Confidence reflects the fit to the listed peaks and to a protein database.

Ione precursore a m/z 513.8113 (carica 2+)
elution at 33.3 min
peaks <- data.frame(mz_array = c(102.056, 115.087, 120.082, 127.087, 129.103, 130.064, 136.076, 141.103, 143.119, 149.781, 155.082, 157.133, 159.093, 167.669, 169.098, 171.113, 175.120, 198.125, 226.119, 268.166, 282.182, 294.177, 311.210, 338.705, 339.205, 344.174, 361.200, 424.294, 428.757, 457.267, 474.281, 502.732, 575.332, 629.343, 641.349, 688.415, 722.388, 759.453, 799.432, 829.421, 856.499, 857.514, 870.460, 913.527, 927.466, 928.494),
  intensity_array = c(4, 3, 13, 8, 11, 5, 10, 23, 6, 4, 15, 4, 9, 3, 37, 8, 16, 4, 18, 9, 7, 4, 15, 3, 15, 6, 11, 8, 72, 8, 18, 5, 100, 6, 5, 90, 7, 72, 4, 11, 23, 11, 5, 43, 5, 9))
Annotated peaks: y1+ +R (175.120), y2+ +W (361.200), y3+ +I (474.281), y4+ +T (575.332), y5+ +I (688.415), y6+ +A (759.453), y7+ +P (856.499), y7++ (428.757), y8+ +G (913.527), y8++ (457.267), b2+ +LG (171.113), b3+ +P (268.166), b4+ +A (339.205), y2-NH3+ (344.174), a2+ (143.119), a4+ (311.210), GP-CO internal (127.087), PA-CO internal (141.103), GP internal (155.082), PA internal (169.098), GPA internal (226.119), PAI internal (282.182), imm. W (159.093)
Candidate: LGPAITIWR
Est. probability: 99%
Formula: C49H79N13O11; Calculated mass: 1025.6022 Da; Intensity explained: 81%; Termini: one end was not made by the enzyme; Order not shown by the fragments: none

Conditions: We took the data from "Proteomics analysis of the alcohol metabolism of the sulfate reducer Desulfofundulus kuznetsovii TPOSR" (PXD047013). The biological source of the sample is Desulfofundulus sp. TPOSR. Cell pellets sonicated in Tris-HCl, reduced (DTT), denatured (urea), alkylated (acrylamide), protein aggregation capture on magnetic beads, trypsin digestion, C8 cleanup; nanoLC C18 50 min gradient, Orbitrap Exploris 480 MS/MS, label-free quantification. Sample details: strain: TPOSR (DSM 110707); genome: GCF_011393055.1; material: cells; treatment: lactate (20 mM) as electron donor; time: mid-exponential phase. Enzymatic digestion was performed using trypsin. Spectra from Orbitrap Exploris 480, fragmentation method HCD.